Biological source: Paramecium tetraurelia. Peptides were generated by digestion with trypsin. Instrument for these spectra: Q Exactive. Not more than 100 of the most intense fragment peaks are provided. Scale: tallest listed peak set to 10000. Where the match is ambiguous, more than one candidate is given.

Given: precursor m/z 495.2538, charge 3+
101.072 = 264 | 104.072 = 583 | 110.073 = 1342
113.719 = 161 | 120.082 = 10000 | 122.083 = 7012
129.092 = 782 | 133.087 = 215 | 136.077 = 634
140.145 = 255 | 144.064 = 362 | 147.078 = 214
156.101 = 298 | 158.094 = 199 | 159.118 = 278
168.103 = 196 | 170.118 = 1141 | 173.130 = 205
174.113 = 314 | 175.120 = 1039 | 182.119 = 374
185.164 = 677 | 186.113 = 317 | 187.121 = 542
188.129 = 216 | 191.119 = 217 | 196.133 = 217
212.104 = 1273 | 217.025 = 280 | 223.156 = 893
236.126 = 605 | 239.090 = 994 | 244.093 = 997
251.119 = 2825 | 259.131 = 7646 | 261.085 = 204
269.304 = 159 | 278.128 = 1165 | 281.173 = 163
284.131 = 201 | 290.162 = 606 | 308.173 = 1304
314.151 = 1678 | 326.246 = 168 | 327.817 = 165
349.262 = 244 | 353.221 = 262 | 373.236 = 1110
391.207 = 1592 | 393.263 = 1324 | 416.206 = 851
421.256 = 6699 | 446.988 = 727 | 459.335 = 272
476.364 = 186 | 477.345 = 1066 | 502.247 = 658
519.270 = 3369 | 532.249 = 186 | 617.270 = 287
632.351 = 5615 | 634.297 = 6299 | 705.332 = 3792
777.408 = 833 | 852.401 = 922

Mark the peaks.
101.072 Imm-Q | 110.073 Imm-H | 120.082 Imm-F | 158.094 y1-NH3 | 175.120 y1 | 212.104 internal PN | 223.156 a2 | 244.093 internal DQ | 278.128 y2 | 290.162 b3-H2O | 308.173 b3 | 391.207 y3 | 393.263 a4 | 421.256 b4 | 502.247 y4-NH3 | 519.270 y4 | 532.249 y9 2+ | 617.270 y5-NH3 | 632.351 b6 | 634.297 y5 | 705.332 y6 | 852.401 y7

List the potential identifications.
* HLGLPNFADQICR - 99%

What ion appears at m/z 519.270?
The signal at m/z 519.270 is annotated y4: the last 4 residues (QICR), charge 1+.

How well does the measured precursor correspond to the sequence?
Error -0.4 ppm vs. calculated m/z 495.2540.

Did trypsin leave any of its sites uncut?
None were missed.

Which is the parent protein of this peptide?
Isopropylmalate dehydrogenase-like domain-containing protein (GSPATT00012691001, A0D2B8), residues 308 to 320 (other genes whose proteins hold it: 1).